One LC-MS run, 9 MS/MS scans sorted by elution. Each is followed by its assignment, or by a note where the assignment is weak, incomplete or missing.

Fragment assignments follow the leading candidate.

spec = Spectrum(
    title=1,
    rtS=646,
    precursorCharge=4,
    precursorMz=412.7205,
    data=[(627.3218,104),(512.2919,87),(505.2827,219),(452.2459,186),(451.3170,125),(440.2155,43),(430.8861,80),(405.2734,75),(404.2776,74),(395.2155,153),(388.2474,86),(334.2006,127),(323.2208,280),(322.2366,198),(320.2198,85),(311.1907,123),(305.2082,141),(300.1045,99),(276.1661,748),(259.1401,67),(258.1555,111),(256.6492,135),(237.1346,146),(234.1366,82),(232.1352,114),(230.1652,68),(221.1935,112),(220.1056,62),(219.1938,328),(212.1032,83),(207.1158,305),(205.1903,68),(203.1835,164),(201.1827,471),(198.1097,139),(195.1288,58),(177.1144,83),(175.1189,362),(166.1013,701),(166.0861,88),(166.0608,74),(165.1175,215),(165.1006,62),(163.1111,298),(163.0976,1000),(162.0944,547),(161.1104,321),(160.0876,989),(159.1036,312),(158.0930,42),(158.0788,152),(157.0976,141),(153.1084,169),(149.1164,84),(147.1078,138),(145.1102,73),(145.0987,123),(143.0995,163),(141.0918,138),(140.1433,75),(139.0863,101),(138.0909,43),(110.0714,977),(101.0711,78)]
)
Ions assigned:
y1: 175.1189
y2: 276.1661
y3^2: 207.1158
y4: 512.2919
y4^2: 256.6492
y5: 627.3218
b1: 452.2459
y1-NH3: 158.0930
y2-H2O: 258.1555
y2-NH3: 259.1401
y3-H2O: 395.2155
y3-H2O^2: 198.1097
int PGG: 212.1032
int PGGID: 440.2155
Imm-H: 110.0714
Ranking:
  (+304.21)-M(+15.99)LMPGGIDVHTR via the M+1 peak [strong]
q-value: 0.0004

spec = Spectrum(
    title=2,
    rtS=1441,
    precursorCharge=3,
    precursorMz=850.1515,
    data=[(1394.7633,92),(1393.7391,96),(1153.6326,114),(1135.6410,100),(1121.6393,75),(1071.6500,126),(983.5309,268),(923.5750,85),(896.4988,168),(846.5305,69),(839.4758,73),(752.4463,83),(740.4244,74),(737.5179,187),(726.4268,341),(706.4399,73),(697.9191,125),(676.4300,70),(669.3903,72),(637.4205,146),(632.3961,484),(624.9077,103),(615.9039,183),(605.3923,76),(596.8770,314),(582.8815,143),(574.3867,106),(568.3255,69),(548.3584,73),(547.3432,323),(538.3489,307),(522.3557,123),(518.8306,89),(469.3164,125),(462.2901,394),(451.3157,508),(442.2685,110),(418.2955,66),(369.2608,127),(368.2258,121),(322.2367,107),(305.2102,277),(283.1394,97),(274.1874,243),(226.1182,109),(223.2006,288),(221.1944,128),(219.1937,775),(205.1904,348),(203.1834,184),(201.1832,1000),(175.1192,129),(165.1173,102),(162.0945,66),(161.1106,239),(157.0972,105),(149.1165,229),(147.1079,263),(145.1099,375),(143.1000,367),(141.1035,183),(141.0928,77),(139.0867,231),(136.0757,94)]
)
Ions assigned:
y1: 451.3157
y2: 538.3489
y3: 637.4205
y4: 752.4463
y5: 839.4758
y6: 896.4988
y7: 983.5309
y9: 1153.6326
b1: 737.5179
b1^2: 369.2608
b3: 923.5750
b3^2: 462.2901
b4^2: 518.8306
b5^2: 547.3432
b6^2: 596.8770
b7^2: 632.3961
b8^2: 697.9191
b9^2: 726.4268
whole tag: 305.2102
Ranking:
  (+304.21)-K(+304.21)ADIGVAMGISGSDVSK(+304.21) via the M+1 peak [very strong]
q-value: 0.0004

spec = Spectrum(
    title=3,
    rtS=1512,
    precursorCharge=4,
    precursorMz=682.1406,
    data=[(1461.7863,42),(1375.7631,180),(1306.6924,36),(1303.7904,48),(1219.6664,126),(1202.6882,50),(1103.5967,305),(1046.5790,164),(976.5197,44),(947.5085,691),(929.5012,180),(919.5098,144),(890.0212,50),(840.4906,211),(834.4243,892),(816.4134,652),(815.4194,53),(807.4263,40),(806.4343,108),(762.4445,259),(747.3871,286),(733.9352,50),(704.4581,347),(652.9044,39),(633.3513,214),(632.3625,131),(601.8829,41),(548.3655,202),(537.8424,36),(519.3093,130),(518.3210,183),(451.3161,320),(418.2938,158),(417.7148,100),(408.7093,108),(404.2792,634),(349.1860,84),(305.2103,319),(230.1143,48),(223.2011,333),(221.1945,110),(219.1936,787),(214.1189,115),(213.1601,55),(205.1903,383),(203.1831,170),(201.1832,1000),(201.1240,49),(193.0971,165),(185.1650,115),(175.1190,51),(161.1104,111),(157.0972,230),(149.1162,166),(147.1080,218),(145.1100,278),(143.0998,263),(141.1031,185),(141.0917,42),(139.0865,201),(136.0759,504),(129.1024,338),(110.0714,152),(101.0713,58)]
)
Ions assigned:
y1: 451.3161
y4: 704.4581
y7^2: 537.8424
y8^2: 601.8829
y9: 1303.7904
y10^2: 733.9352
y11^2: 762.4445
y13^2: 840.4906
y14^2: 890.0212
b1: 404.2792
b2: 518.3210
b3: 633.3513
b4: 747.3871
b5: 834.4243
b6: 947.5085
b7: 1046.5790
b8: 1103.5967
b5-H2O: 816.4134
b6-H2O: 929.5012
a5: 806.4343
a6: 919.5098
int VG-CO: 129.1024
int VG: 157.0972
int LV-CO: 185.1650
int SL: 201.1240
int LV: 213.1601
int GVG: 214.1189
int TQ: 230.1143
Imm-Q: 101.0713
Imm-Y: 136.0759
whole tag: 305.2103
Ranking:
  (+304.21)-VNN(+0.98)NSLVGVGYTQTLRPGVK(+304.21) [weak]
  (+304.21)-VNNN(+0.98)SLVGVGYTQTLRPGVK(+304.21) [very weak]
  (+304.21)-VN(+0.98)NNSLVGVGYTQTLRPGVK(+304.21) [very weak]
The doubt is over which residue is modified.
Protein match: Non-selective voltage-gated ion channel VDAC2 (A0A3Q1EJC2) | Organism: Acanthochromis polyacanthus

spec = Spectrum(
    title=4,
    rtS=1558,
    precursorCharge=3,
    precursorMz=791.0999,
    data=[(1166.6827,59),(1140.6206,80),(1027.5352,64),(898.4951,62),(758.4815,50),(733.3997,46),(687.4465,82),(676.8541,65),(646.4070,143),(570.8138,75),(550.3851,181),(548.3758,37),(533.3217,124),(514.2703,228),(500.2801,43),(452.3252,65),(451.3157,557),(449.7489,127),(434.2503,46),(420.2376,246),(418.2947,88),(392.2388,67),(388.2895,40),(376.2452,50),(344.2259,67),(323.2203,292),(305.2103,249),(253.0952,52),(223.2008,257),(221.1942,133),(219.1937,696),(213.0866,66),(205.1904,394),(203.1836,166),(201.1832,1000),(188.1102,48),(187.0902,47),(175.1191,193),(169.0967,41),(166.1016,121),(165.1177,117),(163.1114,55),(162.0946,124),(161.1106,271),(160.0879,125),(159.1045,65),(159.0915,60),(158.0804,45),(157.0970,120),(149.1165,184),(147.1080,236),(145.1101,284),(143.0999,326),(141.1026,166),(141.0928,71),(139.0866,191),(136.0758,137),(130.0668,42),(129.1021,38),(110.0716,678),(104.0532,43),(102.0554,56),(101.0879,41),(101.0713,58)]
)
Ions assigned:
y1: 451.3157
y2: 550.3851
y3: 687.4465
y3^2: 344.2259
y4: 758.4815
b1: 420.2376
b2: 533.3217
b3: 646.4070
b4^2: 392.2388
b5: 898.4951
b5^2: 449.7489
b6: 1027.5352
b6^2: 514.2703
b7: 1140.6206
b7^2: 570.8138
b9^2: 676.8541
b10^2: 733.3997
y8-CH4SO: 1166.6827
Imm-E: 102.0554
Imm-M: 104.0532
Imm-H: 110.0716
whole tag: 305.2103
Ranking:
  (+304.21)-DLLHDELPDLM(+15.99)AHVK(+304.21) via the M+1 peak [very strong]
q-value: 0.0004 | Protein match: S100 calcium binding protein, beta (neural) (A0A3Q1GP50) | Organism: Acanthochromis polyacanthus

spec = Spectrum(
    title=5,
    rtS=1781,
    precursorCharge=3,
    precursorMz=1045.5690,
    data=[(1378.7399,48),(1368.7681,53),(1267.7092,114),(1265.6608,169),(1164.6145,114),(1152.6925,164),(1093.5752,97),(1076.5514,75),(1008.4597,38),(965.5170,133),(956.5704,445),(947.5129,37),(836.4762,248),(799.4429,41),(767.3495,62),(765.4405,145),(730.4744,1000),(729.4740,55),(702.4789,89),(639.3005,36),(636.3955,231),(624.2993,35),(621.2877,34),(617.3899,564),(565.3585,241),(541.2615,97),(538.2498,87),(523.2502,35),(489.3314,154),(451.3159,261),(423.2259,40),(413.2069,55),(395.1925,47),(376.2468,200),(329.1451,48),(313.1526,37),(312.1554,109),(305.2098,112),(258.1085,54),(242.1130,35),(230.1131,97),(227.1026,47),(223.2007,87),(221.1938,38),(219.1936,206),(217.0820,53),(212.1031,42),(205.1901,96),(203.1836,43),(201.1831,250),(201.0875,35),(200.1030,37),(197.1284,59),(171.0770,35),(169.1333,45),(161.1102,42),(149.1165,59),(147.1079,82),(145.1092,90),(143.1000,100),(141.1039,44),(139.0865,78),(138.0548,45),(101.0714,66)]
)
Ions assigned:
y1: 451.3159
y2: 565.3585
y3: 636.3955
y4: 765.4405
y5: 836.4762
y6: 965.5170
y7: 1093.5752
y8: 1164.6145
y9: 1265.6608
y10: 1378.7399
b1: 376.2468
b2: 489.3314
b3: 617.3899
b4: 730.4744
b6: 956.5704
b8: 1152.6925
b9: 1267.7092
b10: 1368.7681
y6-H2O: 947.5129
y7-NH3: 1076.5514
a4: 702.4789
int PV-CO: 169.1333
int PV: 197.1284
int AQ: 200.1030
int EA: 201.0875
int TQ-H2O: 212.1031
int DT: 217.0820
int PE: 227.1026
int TQ: 230.1131
int QE: 258.1085
int PVD: 312.1554
int AQE: 329.1451
int PEPVD: 538.2498
int PVDTQ: 541.2615
int PEPVDT: 639.3005
Imm-Q: 101.0714
whole tag: 305.2098
Ranking:
  (+304.21)-ALQIPEPVDTQTSAITAQEAEANK(+304.21) via the M+1 peak [very strong]
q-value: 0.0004 | Protein match: ATP synthase subunit d, mitochondrial (A0A3Q1G8A2) | Organism: Acanthochromis polyacanthus

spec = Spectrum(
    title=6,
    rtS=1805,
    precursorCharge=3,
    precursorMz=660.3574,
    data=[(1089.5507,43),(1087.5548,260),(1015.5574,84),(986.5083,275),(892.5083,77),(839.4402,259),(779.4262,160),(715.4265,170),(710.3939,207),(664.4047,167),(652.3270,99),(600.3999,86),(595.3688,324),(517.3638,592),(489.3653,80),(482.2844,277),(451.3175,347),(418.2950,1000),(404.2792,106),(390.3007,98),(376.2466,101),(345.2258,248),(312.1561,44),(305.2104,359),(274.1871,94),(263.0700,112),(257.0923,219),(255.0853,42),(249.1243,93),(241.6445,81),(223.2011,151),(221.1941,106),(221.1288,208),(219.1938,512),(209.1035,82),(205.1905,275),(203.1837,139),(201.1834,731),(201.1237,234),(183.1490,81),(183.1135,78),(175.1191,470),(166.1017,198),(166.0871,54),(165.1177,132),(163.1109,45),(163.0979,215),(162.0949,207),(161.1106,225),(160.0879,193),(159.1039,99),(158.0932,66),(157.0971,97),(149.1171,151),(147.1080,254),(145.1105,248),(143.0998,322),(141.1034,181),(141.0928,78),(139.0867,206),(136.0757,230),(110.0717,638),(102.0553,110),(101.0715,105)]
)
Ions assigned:
y1: 175.1191
y2: 274.1871
y3: 345.2258
y4: 482.2844
y4^2: 241.6445
y5: 595.3688
y6: 710.3939
y7: 839.4402
y8: 986.5083
y9: 1087.5548
b1: 418.2950
b2: 517.3638
b3: 664.4047
b4: 779.4262
b5: 892.5083
y1-NH3: 158.0932
b3-CH4SO: 600.3999
b4-CH4SO: 715.4265
a1: 390.3007
a2: 489.3653
int HA: 209.1035
int TF-CO: 221.1288
int TF: 249.1243
int M(+15.99)N(+0.98): 263.0700
Imm-E: 102.0553
Imm-H: 110.0717
whole tag: 305.2104
Ranking:
  (+304.21)-LVM(+15.99)N(+0.98)LTFEDIHAVR [very strong]
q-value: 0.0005 | Protein match: Cellular retinoic acid-binding protein 1 (A0A3Q1GP87) | Organism: Acanthochromis polyacanthus

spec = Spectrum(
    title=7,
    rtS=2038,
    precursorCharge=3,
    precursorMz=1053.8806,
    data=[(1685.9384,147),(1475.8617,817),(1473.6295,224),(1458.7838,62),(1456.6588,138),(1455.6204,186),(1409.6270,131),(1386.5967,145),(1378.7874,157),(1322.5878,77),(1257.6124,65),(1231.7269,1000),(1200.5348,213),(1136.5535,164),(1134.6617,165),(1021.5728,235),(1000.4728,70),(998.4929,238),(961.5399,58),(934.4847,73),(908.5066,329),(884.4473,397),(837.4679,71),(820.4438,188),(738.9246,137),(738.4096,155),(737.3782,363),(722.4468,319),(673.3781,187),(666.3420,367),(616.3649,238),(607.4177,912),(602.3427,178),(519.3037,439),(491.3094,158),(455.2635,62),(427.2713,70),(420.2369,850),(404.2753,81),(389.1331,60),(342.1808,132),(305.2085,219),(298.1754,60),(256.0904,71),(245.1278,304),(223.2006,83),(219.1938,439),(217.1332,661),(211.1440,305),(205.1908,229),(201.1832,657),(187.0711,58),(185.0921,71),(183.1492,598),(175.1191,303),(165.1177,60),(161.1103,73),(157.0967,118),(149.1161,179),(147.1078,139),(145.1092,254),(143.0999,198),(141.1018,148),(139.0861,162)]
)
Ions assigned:
y1: 175.1191
y2: 607.4177
y3: 722.4468
y4: 837.4679
y5: 908.5066
y7: 1134.6617
y8: 1231.7269
y8^2: 616.3649
y9: 1378.7874
y10: 1475.8617
b1: 420.2369
b2: 519.3037
b3: 666.3420
b4: 737.3782
b5: 884.4473
b6: 998.4929
b8: 1200.5348
b10: 1386.5967
b11: 1473.6295
y4-NH3: 820.4438
b3-CH4SO: 602.3427
b4-CH4SO: 673.3781
b6-CH4SO: 934.4847
b8-CH4SO: 1136.5535
b11-H2O: 1455.6204
a2: 491.3094
int SP-CO: 157.0967
int PL-CO: 183.1492
int SP: 185.0921
int GE: 187.0711
int PL: 211.1440
int PF-CO: 217.1332
int PF: 245.1278
int SPL: 298.1754
int PFP: 342.1808
int PLPF: 455.2635
Ranking:
  (+304.21)-DVM(+15.99)AFNSDGESPLPFPIIADDK(+304.21)R via the M+1 peak [very strong]
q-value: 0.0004 | Protein match: Peroxiredoxin-6 (A0A3Q1F219) | Organism: Acanthochromis polyacanthus

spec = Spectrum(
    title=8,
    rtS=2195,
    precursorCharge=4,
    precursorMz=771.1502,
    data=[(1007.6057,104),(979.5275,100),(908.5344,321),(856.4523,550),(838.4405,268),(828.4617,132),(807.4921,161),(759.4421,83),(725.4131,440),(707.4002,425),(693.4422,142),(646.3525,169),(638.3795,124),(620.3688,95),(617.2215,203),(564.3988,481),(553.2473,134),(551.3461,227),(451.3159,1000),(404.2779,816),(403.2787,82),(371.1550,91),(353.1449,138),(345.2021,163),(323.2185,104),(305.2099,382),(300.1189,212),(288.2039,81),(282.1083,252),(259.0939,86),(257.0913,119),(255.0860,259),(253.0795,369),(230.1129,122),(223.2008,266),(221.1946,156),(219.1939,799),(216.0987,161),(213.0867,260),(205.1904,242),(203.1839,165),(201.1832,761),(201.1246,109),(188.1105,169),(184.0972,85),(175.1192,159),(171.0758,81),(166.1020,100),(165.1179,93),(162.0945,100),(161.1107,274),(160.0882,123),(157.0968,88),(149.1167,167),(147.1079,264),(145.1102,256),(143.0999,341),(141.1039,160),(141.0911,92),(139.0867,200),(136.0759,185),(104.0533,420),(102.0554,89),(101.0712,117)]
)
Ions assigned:
y1: 451.3159
y2: 564.3988
y3: 693.4422
y4: 807.4921
y5: 908.5344
y6: 1007.6057
b1: 404.2779
b2: 551.3461
b3: 638.3795
b4: 725.4131
b5: 856.4523
b3-H2O: 620.3688
b4-H2O: 707.4002
b5-H2O: 838.4405
a5: 828.4617
int PDS-H2O: 282.1083
int PDS: 300.1189
int PDSA: 371.1550
int PDSAMD: 617.2215
Imm-Q: 101.0712
Imm-E: 102.0554
Imm-M: 104.0533
whole tag: 305.2099
Ranking:
  (+304.21)-VFSSMPDSAMDLTQSTAVTNELK(+304.21) via the M+1 peak [very strong]
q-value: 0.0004 | Protein match: Neuronal intermediate filament family member 1 (A0A3Q1FXX1) | Organism: Acanthochromis polyacanthus

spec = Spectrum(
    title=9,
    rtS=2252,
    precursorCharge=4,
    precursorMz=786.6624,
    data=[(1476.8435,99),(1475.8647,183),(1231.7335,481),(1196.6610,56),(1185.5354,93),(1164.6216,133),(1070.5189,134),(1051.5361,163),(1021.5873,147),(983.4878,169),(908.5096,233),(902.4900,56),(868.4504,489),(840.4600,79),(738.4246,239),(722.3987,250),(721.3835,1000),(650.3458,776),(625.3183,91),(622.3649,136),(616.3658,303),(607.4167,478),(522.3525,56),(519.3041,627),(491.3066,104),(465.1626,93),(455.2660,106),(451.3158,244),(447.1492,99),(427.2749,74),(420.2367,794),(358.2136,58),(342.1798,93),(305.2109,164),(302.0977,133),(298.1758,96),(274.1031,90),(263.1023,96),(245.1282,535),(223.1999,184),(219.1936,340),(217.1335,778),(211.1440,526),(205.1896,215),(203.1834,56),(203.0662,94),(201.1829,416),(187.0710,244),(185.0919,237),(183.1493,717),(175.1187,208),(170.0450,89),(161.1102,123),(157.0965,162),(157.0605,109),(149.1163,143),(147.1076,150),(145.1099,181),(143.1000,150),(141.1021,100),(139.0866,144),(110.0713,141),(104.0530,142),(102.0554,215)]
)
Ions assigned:
y1: 175.1187
y2: 607.4167
y5: 908.5096
y6: 1021.5873
y8: 1231.7335
y8^2: 616.3658
y10: 1475.8647
y10^2: 738.4246
b1: 420.2367
b2: 519.3041
b3: 650.3458
b4: 721.3835
b5: 868.4504
b6: 983.4878
b7: 1070.5189
b8: 1185.5354
a2: 491.3066
a5: 840.4600
int SP-CO: 157.0965
int PL-CO: 183.1493
int SP: 185.0919
int GE: 187.0710
int N(+0.98)S: 203.0662
int PL: 211.1440
int PF-CO: 217.1335
int PF: 245.1282
int FN(+0.98): 263.1023
int GES: 274.1031
int SPL: 298.1758
int DGE: 302.0977
int PFP: 342.1798
int LPF: 358.2136
int PLPF: 455.2660
int FN(+0.98)SD: 465.1626
int PIIADD: 625.3183
Imm-E: 102.0554
Imm-M: 104.0530
whole tag: 305.2109
Ranking:
  (+304.21)-DVMAFN(+0.98)SDGESPLPFPIIADDK(+304.21)R [strong]
  (+304.21)-DVMAFNSDGESPLPFPIIADDK(+304.21)R via the M+1 peak [very weak]
A deamidated peptide is hard to tell from a heavier isotope of the unmodified one.
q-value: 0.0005 | Protein match: Peroxiredoxin-6 (A0A3Q1F219) | Organism: Acanthochromis polyacanthus

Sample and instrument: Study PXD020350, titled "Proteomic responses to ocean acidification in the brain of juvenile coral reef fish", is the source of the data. In terms of species, the sample is from Acanthochromis polyacanthus. The sample was digested using trypsin. Tandem mass spectra were obtained on Q Exactive HF.